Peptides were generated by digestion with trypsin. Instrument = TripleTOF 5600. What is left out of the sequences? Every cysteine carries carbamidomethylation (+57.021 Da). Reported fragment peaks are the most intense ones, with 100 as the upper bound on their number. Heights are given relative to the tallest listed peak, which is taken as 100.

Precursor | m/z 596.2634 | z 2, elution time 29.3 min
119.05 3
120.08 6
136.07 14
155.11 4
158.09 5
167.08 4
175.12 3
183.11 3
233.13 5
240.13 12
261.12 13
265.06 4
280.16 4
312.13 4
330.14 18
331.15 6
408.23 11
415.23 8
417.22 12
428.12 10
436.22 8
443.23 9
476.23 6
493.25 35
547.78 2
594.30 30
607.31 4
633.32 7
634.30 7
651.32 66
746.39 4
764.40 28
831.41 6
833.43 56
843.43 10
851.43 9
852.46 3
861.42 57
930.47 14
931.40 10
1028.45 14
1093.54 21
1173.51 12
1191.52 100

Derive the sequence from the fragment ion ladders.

The neutral mass is 1190.512 Da for the 2+ precursor at m/z 596.2634.

y series read C-terminus first; origin at water plus a proton (19.018):
y1 175.12: +156.10 = R
y ion 436.22: +261.10 = tentatively F + N, order unknown
y ion 493.25: +57.03 = G
y ion 594.30: +101.05 = T
y ion 651.32: +57.02 = G
y ion 764.40: +113.08 = L/I
y ion 931.40: +167.00 = S(+79.97)
y ion 1028.45: +97.05 = P
Beyond the last y ion, up to the whole peptide (MH+): 163.07 = Y

b series, read from the N-terminus, starting from a proton (1.007):
b2 261.12: +260.11 = tentatively L/I + M(+15.99), or P + Y, order unknown
b3 428.12: +167.00 = S(+79.97)

Combined: YPS[Phospho]LGTG[261.10]R. These steps give only the mass of each gap. Each L may be isoleucine.

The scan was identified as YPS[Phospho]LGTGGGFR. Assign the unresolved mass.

The gap of 261.10 is GGF, calculated 261.111.
Calculated mass 1190.512 Da; observed 1190.512 Da.

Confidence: confident
Identified fragments: 120.08: imm(F) | 158.09: y1-17 | 175.12: y1 | 233.13: a2 | 261.12: b2 | 265.06: int. PS[Phospho] | 330.14: b3-98 | 417.22: y9-98(2+) | 428.12: b3 | 436.22: y4 | 443.23: b4-98 | 476.23: y5-17 | 493.25: y5 | 594.30: y6 | 633.32: y7-18 | 634.30: y7-17 | 651.32: y7 | 746.39: y8-18 | 764.40: y8 | 833.43: y9-98 | 930.47: y10-98 | 931.40: y9 | 1028.45: y10 | 1191.52: p